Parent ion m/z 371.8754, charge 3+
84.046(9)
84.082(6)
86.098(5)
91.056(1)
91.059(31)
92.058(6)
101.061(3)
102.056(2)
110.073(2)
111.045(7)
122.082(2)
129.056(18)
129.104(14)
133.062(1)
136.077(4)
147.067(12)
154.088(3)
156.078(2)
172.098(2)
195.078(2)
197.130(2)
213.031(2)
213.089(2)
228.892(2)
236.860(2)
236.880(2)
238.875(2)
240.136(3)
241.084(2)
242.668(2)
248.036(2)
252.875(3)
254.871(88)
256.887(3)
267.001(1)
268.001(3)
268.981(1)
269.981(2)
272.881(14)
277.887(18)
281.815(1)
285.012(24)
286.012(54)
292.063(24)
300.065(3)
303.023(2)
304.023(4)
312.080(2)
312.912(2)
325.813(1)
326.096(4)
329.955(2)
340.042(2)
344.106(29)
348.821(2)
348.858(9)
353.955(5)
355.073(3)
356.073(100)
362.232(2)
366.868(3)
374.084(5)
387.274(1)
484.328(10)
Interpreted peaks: y3 +VRL at 387.27 | y4 +P at 484.33 | y4++ at 242.67 | y6-NH3++ at 362.23 | b2-H2O at 241.08 | a1 at 102.06 | imm(E-H2O) at 84.05 | imm(K-NH3) at 84.08 | imm(L/I) at 86.10
Sequences that fit:
1) EEDQKPVRL 0.55
Neutral mass: 1112.604 Da

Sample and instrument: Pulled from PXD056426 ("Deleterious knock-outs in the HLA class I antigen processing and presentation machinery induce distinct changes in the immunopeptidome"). The sample was taken from Homo sapiens. Conditions of this sample: strain: HAP1; material: cultured cells; extract: HLA class I immunopeptides (W6/32 immunoprecipitation). Measurement was carried out with no protease digestion. Mass spectrometer Q Exactive HF, fragmentation HCD.